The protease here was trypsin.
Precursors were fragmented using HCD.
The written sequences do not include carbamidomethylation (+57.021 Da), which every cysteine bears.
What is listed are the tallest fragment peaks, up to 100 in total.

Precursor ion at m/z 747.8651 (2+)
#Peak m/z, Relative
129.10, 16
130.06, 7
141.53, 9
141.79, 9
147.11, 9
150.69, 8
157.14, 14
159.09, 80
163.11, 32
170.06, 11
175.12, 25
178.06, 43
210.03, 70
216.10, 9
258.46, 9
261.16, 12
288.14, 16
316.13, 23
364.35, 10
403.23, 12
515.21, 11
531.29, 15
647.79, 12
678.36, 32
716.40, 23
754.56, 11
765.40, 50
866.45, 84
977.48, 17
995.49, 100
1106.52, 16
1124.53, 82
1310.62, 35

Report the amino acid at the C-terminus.
R, arginine.

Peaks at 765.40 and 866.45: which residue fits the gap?
The gap is 101.05, which matches threonine (T), residue mass 101.05.

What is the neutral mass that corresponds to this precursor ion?
A neutral mass of 1493.716 Da follows from (m/z − 1.00728) × 2.

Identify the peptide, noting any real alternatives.
ALWEETSFQLDR 0.99

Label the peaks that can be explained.
175.12 = y1 | 403.23 = y3 | 531.29 = y4 | 678.36 = y5 | 765.40 = y6 | 866.45 = y7 | 995.49 = y8 | 1124.53 = y9 | 1310.62 = y10 | 977.48 = y8-H2O | 1106.52 = y9-H2O | 157.14 = a2 | 288.14 = internal WE-CO | 316.13 = internal WE | 159.09 = Imm-W

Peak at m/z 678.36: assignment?
Identity of m/z 678.36: y5 - the last 5 residues (FQLDR), charge 1+.

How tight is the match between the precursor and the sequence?
The mass error is +0.4 ppm, as the calculated m/z is 747.8648.